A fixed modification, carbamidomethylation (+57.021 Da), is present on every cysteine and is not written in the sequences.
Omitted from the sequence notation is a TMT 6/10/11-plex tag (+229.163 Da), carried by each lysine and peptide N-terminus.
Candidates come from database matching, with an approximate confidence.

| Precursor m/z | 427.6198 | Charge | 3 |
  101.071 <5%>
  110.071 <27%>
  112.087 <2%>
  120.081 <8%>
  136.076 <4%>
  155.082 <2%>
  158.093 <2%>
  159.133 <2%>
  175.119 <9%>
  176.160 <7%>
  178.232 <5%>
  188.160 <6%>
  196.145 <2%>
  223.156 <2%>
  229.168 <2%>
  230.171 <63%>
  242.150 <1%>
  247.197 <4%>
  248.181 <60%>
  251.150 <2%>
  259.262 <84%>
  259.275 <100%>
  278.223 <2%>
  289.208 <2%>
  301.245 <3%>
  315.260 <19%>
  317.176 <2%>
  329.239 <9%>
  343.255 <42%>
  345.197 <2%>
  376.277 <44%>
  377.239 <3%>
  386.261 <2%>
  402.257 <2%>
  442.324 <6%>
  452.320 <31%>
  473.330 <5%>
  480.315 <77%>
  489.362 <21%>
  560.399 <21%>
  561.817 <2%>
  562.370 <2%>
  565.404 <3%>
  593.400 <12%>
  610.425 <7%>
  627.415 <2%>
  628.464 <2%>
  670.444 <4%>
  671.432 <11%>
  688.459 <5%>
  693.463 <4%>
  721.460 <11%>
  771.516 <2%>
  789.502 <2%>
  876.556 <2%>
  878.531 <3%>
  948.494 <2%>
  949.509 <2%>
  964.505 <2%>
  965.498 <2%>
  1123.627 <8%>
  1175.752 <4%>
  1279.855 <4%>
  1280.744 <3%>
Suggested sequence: IHLQALK [99%]
Explained intensity: 51%
Backbone bonds with an ion: 6 of 6
Residues whose order the peaks leave open: none
Identified fragments:
101.071  imm. Q
110.071  imm. H
223.156  int(HL-CO)
230.171  intact tag
242.150  int(LQ)
251.150  int(HL)
315.260  a1
343.255  b1
376.277  y1
452.320  a2
480.315  b2
489.362  y2
560.399  y3
565.404  a3
593.400  b3
670.444  y4-H2O
671.432  y4-NH3
688.459  y4
693.463  a4
721.460  b4

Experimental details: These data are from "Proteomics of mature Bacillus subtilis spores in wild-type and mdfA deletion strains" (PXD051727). In terms of species, the sample is from Bacillus subtilis PY79. The sample: strain: PY79; material: mature spores; extract: high pH reversed-phase peptide fraction; fraction: 8. Digested with trypsin. Spectrometer: Orbitrap Fusion.